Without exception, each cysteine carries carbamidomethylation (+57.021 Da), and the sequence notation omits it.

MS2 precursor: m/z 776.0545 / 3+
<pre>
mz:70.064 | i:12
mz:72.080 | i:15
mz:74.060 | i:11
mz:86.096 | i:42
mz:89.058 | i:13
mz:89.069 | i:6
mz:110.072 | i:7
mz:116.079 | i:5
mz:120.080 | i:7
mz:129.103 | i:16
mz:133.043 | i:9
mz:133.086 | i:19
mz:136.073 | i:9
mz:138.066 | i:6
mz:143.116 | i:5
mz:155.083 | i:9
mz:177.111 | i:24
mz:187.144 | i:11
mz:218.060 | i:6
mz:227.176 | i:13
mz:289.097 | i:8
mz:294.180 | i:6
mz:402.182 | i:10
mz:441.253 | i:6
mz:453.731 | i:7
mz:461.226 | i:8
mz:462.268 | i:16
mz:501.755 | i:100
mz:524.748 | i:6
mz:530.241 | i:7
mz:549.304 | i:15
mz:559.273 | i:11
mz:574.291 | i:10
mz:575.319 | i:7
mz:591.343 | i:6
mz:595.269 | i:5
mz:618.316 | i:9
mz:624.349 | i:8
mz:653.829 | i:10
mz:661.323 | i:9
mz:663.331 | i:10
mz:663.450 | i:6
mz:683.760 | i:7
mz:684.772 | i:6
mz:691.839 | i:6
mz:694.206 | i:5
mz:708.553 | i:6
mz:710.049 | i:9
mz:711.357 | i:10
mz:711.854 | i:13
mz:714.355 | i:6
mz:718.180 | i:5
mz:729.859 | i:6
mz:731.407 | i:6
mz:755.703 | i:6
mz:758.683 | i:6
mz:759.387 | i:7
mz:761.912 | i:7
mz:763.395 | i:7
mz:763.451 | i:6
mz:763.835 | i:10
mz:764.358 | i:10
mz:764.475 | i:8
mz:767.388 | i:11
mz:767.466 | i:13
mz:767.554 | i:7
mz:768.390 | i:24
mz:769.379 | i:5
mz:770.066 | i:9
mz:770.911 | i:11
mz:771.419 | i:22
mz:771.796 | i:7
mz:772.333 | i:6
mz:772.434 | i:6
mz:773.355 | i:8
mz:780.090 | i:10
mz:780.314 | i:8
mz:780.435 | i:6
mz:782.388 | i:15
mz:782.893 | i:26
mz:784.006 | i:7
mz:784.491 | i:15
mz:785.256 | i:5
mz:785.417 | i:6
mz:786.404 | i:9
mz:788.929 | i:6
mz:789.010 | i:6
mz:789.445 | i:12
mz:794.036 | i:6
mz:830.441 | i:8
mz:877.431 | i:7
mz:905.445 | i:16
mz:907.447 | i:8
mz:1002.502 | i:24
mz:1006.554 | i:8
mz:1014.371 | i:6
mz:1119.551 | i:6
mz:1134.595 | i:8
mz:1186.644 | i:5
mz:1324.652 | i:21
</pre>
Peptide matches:
1. VATQDHPLLFSDPPFSPSTNR | 75%
Measured neutral mass: 2325.142 Da
Ions assigned: immonium P at 70.064 | immonium V at 72.080 | immonium T at 74.060 | immonium L/I at 86.096 | immonium H at 110.072 | immonium F at 120.080 | a(2) at 143.116 | y(9)^2+ at 501.755 | y(10)^2+ at 559.273 | y(5) at 574.291 | b(12)-H2O^2+ at 653.829 | y(6) at 661.323 | b(13)^2+ at 711.357 | b(13)^2+ 13C at 711.854 | y(8) at 905.445 | y(9) at 1002.502 | b(12) at 1324.652

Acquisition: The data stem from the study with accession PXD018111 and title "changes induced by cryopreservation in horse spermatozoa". Material from Equus caballus was analysed. The study examines how cryopreservation changes the proteome of stallion spermatozoa. It uses a split-sample design: each ejaculate was divided into a fresh aliquot and a frozen-thawed aliquot. Samples were pooled per stallion before LC-MS/MS proteomics. Conditions of this sample: material: spermatozoa; method: UHPLC-Q-TOF MS/MS, positive mode. The proteins had been digested by trypsin. Fragmented by CID.